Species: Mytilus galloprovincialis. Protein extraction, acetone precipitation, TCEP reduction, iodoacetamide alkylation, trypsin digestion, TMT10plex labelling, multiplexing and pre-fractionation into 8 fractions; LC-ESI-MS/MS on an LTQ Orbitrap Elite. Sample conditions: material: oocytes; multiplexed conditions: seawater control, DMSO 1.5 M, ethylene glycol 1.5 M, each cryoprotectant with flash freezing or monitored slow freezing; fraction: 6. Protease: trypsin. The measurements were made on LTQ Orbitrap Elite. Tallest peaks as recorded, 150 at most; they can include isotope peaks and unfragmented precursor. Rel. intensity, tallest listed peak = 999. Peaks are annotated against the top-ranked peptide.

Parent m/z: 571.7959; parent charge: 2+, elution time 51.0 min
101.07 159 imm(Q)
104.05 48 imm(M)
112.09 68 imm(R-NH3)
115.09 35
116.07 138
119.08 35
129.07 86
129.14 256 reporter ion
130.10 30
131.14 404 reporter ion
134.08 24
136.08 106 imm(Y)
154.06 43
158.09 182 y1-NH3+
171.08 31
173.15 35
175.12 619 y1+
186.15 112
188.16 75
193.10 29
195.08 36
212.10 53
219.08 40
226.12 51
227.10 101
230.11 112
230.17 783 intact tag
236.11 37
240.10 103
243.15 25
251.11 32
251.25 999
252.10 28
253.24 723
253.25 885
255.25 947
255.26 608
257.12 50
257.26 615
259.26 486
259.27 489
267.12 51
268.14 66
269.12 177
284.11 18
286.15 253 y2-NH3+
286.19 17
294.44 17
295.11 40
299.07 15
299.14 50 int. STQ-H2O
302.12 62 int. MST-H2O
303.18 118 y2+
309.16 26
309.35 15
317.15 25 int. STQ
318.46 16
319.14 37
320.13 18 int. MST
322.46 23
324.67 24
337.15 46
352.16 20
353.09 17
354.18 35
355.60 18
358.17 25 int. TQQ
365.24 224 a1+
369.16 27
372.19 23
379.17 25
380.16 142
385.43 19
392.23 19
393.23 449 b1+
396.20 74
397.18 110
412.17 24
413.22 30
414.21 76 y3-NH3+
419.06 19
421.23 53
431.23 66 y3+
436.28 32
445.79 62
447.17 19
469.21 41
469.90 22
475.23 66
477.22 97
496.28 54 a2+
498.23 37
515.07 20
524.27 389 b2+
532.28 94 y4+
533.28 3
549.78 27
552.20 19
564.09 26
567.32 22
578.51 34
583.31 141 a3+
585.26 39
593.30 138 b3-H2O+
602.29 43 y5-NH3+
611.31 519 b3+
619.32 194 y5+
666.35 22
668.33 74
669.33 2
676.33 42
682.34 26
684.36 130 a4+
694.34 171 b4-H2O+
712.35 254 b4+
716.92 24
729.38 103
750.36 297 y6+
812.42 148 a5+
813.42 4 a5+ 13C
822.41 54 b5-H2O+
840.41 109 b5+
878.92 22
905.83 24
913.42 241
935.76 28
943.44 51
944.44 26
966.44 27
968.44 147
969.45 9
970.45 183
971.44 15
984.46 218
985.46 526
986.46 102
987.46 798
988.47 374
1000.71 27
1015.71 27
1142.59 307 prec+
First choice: (tmt)-YMSTQQR
How sure: probable, 90%
Modified residues: a TMT 6/10/11-plex tag on the N-terminus | Formula: C45[13C]4H80N13[15N]O15S | Monoisotopic mass: 1141.5753 Da | Precursor error: +1.7 ppm | Measured neutral mass: 1141.577 Da